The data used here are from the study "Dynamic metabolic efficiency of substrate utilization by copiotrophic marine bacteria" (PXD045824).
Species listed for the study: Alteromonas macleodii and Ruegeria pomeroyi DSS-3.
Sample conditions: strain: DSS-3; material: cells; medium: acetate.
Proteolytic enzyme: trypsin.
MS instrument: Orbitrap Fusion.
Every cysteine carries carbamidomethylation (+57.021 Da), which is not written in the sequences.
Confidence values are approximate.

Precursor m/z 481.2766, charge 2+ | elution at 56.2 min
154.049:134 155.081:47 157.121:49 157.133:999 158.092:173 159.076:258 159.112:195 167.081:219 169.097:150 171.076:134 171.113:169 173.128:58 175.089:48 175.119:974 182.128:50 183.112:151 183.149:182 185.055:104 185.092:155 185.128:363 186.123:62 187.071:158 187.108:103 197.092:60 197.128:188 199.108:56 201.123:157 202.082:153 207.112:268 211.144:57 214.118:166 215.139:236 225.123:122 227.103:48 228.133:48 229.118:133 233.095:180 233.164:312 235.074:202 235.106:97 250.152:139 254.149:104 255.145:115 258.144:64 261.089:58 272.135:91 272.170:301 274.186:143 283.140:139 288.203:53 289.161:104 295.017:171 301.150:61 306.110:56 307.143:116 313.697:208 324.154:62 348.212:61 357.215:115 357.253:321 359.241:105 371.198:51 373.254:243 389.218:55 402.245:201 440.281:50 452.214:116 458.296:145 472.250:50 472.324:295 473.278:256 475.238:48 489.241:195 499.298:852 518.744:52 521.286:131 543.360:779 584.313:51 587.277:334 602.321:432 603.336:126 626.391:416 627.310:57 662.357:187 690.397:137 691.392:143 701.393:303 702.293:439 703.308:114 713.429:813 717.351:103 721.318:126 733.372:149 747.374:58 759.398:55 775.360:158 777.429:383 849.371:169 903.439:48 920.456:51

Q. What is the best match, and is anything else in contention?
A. ALSM(+15.99)AVVVR (prob. 0.99)

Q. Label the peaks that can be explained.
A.
  157.133 a2+
  175.119 y1+
  713.429 y7-CH4SO+
  543.360 y5+
  777.429 y7+
  185.128 b2+
  472.324 y4+
  373.254 y3+
  158.092 y1-NH3+
  274.186 y2+
  690.397 y6+
  254.149 b3-H2O+
  306.110 SM(+15.99)A internal
  389.218 y7++

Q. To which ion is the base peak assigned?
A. m/z: 157.133 | Ion: a2+ | Description: the first 2 residues (AL), charge 1+, minus CO

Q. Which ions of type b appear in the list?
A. b2.